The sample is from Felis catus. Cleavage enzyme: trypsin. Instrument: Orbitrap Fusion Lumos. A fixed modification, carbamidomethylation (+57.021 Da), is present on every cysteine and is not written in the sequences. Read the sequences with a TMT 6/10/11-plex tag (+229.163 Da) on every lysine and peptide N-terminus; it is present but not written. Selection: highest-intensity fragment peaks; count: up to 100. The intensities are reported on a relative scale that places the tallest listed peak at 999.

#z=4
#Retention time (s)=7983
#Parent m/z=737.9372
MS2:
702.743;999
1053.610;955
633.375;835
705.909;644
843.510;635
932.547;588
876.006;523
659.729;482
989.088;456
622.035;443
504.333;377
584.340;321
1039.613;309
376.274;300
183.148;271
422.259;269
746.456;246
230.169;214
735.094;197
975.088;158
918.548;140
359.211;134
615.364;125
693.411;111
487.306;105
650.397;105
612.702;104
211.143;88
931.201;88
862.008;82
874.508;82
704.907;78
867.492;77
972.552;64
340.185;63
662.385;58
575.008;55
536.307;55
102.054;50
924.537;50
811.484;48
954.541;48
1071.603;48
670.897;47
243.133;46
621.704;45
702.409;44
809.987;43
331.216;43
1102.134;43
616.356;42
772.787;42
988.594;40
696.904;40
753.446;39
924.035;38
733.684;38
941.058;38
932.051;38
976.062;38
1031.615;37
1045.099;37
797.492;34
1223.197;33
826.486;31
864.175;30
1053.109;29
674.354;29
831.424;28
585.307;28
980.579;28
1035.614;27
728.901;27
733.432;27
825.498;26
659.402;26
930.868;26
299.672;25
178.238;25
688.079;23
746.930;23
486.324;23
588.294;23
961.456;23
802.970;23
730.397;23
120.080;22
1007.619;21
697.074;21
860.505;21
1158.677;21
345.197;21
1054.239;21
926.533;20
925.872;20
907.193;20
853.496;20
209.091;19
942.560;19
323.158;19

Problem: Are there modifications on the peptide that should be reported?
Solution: No modification to report.

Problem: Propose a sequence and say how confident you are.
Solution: EPEKEIRPALELLEPIEQK, 0.99

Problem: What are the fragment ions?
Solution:
702.743 b14³⁺
1053.610 b14²⁺
633.375 y3
843.510 y5
932.547 b12²⁺
876.006 b11²⁺
659.729 b13³⁺
989.088 b13²⁺
622.035 b12³⁺
504.333 y2
584.340 b11³⁺
376.274 y1
183.148 internal PI-CO
422.259 y5²⁺
746.456 y4
230.169 intact tag
735.094 b15³⁺
359.211 b1
615.364 y3-H2O
487.306 y2-NH3
211.143 internal PI
874.508 y13-NH3²⁺
867.492 b11-NH3²⁺
972.552 y6
340.185 internal LEP
662.385 b7-NH3²⁺
536.307 b5²⁺
102.054 E immonium
924.537 b12-NH3²⁺ isotope
811.484 b10²⁺
954.541 y6-H2O
1071.603 b5
670.897 b7²⁺
243.133 internal EI
331.216 a1
1102.134 b15²⁺
772.787 b16³⁺
924.035 b12-NH3²⁺
733.684 precursor-NH3⁴⁺
1045.099 b14-NH3²⁺
1223.197 b17²⁺
826.486 y5-NH3
864.175 y18³⁺
585.307 b3
980.579 b13-NH3²⁺
733.432 precursor-H2O⁴⁺
825.498 y5-H2O
486.324 y2-H2O
802.970 b10-NH3²⁺
1158.677 b16²⁺
942.560 b4

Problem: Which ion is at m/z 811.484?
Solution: That's b10²⁺ at m/z 811.484, in other words the first 10 residues (EPEKEIRPAL), charge 2+.

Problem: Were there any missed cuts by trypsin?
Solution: Yes, 1: after K4.